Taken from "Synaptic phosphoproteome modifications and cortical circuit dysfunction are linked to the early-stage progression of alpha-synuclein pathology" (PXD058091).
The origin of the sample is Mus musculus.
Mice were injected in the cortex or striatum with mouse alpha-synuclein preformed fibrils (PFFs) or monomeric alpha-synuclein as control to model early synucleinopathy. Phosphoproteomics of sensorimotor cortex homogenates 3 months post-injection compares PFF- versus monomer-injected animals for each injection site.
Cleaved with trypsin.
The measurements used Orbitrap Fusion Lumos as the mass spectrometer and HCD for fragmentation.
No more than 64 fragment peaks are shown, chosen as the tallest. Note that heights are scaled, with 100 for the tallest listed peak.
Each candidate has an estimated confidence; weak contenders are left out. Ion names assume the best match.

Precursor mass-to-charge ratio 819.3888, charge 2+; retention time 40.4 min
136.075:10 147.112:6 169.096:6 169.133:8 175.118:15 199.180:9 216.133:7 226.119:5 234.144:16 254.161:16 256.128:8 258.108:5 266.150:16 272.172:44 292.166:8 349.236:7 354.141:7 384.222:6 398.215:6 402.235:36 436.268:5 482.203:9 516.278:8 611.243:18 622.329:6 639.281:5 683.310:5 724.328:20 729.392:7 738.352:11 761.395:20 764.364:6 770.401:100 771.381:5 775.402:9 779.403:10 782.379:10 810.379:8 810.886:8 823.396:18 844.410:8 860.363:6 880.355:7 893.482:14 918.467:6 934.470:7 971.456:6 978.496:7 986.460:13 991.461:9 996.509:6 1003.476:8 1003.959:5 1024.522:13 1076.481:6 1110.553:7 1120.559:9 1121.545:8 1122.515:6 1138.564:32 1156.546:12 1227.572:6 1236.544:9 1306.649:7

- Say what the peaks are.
  147.112: y1 +K, 234.144: y2 +S, 402.235: y4 +PA, 516.278: y5 +N, 918.467: y9, 254.161: b2 +RP, 991.461: b9, 1236.544: b11 +MN, 216.133: y2-H2O, 384.222: y4-H2O, 349.236: b3-H2O, 436.268: b4-H3PO4, 622.329: b6-H3PO4, 860.363: b8-H2O, 893.482: b9-H3PO4, 1024.522: b10-H3PO4, 1138.564: b11-H3PO4, 1306.649: b13-H3PO4, 770.401: precursor-H3PO4++, 810.379: precursor-H2O++, 169.096: internal-PA, 256.128: internal-PAS, 810.886: precursor-H2O++ isotope

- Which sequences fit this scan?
  RPIS[+79.9663]ADSAIMNPASK (98%)

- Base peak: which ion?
  It is precursor-H3PO4++ at m/z 770.401: the whole peptide after loss of phosphoric acid.

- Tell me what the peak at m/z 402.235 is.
  Ion: y4. m/z: 402.235. Corresponds to the last 4 residues (PASK), charge 1+.